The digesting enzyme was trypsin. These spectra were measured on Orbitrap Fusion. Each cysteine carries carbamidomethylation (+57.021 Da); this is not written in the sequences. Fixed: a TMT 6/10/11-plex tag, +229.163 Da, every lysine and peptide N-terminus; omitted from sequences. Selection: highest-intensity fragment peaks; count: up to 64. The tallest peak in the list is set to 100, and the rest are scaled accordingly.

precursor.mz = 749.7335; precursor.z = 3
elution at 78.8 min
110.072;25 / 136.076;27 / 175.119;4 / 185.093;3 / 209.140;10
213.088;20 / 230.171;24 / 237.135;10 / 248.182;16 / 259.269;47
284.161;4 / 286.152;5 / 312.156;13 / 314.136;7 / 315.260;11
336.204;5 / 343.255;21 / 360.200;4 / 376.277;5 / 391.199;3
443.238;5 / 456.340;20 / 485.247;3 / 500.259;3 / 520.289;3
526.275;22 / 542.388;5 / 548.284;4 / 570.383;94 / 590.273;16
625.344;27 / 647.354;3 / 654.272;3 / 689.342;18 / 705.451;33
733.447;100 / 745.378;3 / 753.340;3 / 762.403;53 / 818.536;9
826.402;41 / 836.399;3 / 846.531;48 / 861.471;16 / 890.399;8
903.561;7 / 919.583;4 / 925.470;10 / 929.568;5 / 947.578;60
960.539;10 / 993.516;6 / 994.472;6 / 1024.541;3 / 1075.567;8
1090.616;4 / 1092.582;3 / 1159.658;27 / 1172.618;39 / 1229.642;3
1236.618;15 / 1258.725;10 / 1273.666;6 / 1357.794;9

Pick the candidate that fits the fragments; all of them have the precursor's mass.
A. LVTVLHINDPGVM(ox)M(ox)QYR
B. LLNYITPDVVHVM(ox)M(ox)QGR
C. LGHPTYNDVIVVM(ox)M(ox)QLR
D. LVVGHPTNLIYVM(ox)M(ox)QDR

It is B, LLNYITPDVVHVM(ox)M(ox)QGR.

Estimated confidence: 99%
Identified fragments:
175.119,y1
360.200,y3
654.272,y5
753.340,y6
890.399,y7
343.255,b1
456.340,b2
570.383,b3
733.447,b4
846.531,b5
947.578,b6
1159.658,b8
1258.725,b9
1357.794,b10
443.238,y4-CH4SO
590.273,y5-CH4SO
689.342,y6-CH4SO
826.402,y7-CH4SO
925.470,y8-CH4SO
1024.541,y9-CH4SO
1236.618,y11-CH4SO
929.568,b6-H2O
315.260,a1
542.388,a3
705.451,a4
818.536,a5
919.583,a6
185.093,PD-CO internal
209.140,VH-CO internal
213.088,PD internal
237.135,VH internal
312.156,PDV internal
314.136,TPD internal
336.204,VVH internal
391.199,LNY internal
548.284,PDVVH internal
647.354,PDVVHV internal
110.072,imm(H)
136.076,imm(Y)
230.171,whole tag